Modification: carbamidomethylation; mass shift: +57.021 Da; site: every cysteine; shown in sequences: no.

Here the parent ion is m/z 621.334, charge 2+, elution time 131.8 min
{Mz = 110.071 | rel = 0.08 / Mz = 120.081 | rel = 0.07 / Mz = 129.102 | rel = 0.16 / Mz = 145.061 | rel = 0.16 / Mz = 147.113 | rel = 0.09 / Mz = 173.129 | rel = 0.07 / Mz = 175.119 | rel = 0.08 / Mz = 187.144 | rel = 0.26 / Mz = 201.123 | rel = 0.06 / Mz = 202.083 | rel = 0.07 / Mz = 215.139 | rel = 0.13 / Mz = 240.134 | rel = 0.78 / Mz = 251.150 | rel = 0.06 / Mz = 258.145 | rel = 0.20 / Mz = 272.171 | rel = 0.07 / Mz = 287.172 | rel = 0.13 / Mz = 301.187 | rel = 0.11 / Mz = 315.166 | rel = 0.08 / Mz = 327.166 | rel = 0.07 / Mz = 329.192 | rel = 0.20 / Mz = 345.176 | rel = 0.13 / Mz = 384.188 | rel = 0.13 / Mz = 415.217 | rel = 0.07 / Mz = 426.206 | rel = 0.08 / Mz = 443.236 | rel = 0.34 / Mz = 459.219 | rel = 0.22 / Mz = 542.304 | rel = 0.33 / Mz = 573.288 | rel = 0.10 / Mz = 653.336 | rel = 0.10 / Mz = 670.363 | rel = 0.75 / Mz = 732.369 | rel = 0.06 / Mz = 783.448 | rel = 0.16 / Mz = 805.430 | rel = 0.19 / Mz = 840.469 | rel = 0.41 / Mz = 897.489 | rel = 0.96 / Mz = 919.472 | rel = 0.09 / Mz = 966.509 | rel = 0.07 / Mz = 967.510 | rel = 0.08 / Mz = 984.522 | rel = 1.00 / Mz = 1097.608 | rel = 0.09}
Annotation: y10 (984.522), y9 (897.489), b2-H2O (240.134), y6 (670.363), y8 (840.469), y4 (443.236), y5 (542.304), b5 (459.219), y3 (329.192), b2 (258.145), b1 (145.061), y7 (783.448), b3 (345.176), b4-H2O (384.188), y6-NH3 (653.336), y11 (1097.608), y1 (175.119), y10-H2O isotope (967.510), LSGG internal (315.166), y4-NH3 (426.206), b3-H2O (327.166), y10-H2O (966.509), y2 (272.171), SGG internal (202.083), LS-CO internal (173.129), LS internal (201.123)
Candidate: (carb)-TLSGGIQVNGPR
Match confidence: 99%
PTMs: carbamylation on the N-terminus; Calculated monoisotopic mass: 1240.6524 Da; Share of listed intensity explained: 81%; Bond coverage: 11 of 11; Taxon: Homo sapiens; Neutral mass: 1240.653 Da

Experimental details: The sample material stems from Homo sapiens. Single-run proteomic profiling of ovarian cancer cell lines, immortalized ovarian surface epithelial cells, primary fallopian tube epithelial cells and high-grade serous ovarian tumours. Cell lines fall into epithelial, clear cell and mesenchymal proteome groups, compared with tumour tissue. Conditions of this sample: material: cell line; strain: KURAMOCHI. The sample was digested using trypsin. Precursor fragmentation: HCD.